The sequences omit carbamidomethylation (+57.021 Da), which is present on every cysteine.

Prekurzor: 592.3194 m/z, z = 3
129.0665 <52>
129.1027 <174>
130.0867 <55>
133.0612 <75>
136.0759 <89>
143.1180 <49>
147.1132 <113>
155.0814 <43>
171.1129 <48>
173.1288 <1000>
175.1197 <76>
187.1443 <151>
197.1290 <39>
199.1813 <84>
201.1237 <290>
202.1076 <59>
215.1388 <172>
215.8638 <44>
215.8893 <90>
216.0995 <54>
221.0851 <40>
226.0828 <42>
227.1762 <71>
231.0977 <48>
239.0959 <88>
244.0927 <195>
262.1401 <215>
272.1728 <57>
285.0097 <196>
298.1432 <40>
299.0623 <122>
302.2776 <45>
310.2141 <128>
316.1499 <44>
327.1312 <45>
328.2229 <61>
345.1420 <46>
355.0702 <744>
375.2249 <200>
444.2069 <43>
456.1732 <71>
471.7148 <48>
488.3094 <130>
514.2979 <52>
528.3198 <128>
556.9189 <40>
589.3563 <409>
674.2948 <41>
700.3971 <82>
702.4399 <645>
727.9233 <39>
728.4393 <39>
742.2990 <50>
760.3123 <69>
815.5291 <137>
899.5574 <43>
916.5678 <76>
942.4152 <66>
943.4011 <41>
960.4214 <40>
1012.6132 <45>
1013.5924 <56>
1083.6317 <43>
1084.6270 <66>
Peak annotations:
ion	m/z
y1 +K	147.1132
y2 +D	262.1401
y3 +L	375.2249
y4 +L	488.3094
y5 +T	589.3563
y6 +L	702.4399
y7 +L	815.5291
y8 +T	916.5678
b2 +TV	201.1237
b3 +D	316.1499
b4 +Q	444.2069
b6 +TE	674.2948
b9 +ANT	960.4214
y1-H2O	129.1027
y1-NH3	130.0867
y8-NH3	899.5574
y9-H2O	1012.6132
y9-NH3	1013.5924
y10-H2O	1083.6317
y10-NH3	1084.6270
b3-H2O	298.1432
b9-H2O	942.4152
b9-NH3	943.4011
a2	173.1288
internal TL-CO	187.1443
internal TL-H2O	197.1290
internal LL-CO	199.1813
internal TL	215.1388
internal NT	216.0995
internal LL	227.1762
internal TE	231.0977
internal DQ	244.0927
internal TLL-H2O	310.2141
internal DQT-H2O	327.1312
internal TLL	328.2229
internal DQT	345.1420
Candidates, best first:
- TVDQTEANTLLTLLDK (99%)
Modifications: none | Elemental formula: C76H131N19O29 | Mass error: +0.2 ppm | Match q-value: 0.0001 | Observed mass: 1773.936 Da | Order not fixed by the main ion series: T1-V2, T5-E6, A7-N8

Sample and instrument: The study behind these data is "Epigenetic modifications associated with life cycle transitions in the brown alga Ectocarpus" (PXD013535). Species sampled: Ectocarpus siliculosus. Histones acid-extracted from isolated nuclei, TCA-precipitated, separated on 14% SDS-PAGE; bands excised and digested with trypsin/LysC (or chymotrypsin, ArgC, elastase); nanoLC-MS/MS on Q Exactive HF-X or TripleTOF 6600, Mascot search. Conditions of this sample: strain: Ec32; material: histones from isolated nuclei; extract: acid-extracted histones, SDS-PAGE gel band, protease digest. Cleaved with trypsin. The fragmentation method was HCD, and the measurements were made on Q Exactive HF-X.